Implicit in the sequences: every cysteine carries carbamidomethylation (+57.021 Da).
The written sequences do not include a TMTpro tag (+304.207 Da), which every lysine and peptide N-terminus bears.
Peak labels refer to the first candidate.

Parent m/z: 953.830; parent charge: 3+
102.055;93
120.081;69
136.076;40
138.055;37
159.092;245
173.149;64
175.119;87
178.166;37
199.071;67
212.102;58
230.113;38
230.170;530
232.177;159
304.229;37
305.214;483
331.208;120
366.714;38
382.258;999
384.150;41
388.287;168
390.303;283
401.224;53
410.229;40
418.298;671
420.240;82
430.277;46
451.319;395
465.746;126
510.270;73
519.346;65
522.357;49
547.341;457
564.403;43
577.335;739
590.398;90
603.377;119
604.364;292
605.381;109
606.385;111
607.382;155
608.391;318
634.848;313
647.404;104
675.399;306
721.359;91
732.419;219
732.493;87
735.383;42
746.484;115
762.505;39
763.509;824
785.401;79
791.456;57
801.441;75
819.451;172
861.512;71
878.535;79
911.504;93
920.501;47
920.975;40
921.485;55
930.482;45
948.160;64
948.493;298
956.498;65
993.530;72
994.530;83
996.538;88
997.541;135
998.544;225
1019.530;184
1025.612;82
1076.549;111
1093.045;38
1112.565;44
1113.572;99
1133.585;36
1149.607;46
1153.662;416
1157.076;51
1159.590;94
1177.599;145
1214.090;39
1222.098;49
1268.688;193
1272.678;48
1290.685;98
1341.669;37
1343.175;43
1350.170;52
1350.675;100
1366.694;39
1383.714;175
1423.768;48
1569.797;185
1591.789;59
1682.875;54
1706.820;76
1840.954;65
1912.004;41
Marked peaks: {"451.319": "y1+", "763.509": "y4+", "382.258": "y4++", "878.535": "y5+", "1025.612": "y6+", "1153.662": "y8+", "577.335": "y8++", "1268.688": "y9+", "634.848": "y9++", "1383.714": "y10+", "1569.797": "y11+", "785.401": "y11++", "1682.875": "y12+", "1840.954": "y14+", "920.975": "y14++", "956.498": "y15++", "1093.045": "y18++", "1157.076": "y20++", "418.298": "b1+", "547.341": "b2+", "604.364": "b3+", "675.399": "b4+", "732.419": "b5+", "819.451": "b6+", "948.493": "b7+", "1019.530": "b8+", "1076.549": "b9+", "1177.599": "b10+", "1290.685": "b11+", "1591.789": "b13+", "1706.820": "b14+", "590.398": "y2-NH3+", "746.484": "y4-NH3+", "861.512": "y5-NH3+", "1366.694": "y10-NH3+", "801.441": "b6-H2O+", "930.482": "b7-H2O+", "1159.590": "b10-H2O+", "1272.678": "b11-H2O+", "390.303": "a1+", "519.346": "a2+", "647.404": "a4+", "791.456": "a6+", "920.501": "a7+", "1149.607": "a10+", "948.160": "prec-NH3+++", "212.102": "internal AGT-H2O", "230.113": "internal AGT", "102.055": "imm E", "120.081": "imm F", "159.092": "imm W", "305.214": "tag ion", "921.485": "y14++ isotope"}
Peptide call: LEGAGSEAGTLWDDGAFDGVRK (99%)
Modified residues: only the fixed ones
Monoisotopic mass: 2858.4696 Da
Backbone bonds with an ion: 18 of 21
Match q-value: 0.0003
Neutral mass: 2858.468 Da
Residues the ladder does not order: G15-A16, G19-R21

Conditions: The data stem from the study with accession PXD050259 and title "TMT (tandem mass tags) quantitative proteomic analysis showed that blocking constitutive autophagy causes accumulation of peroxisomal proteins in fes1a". Taxonomy: Arabidopsis thaliana. Recorded for this sample: material: seedlings; medium: MS solid medium. Digestion of the proteins employed trypsin. The peptide ions were fragmented by HCD; the mass spectrometer was Q Exactive HF.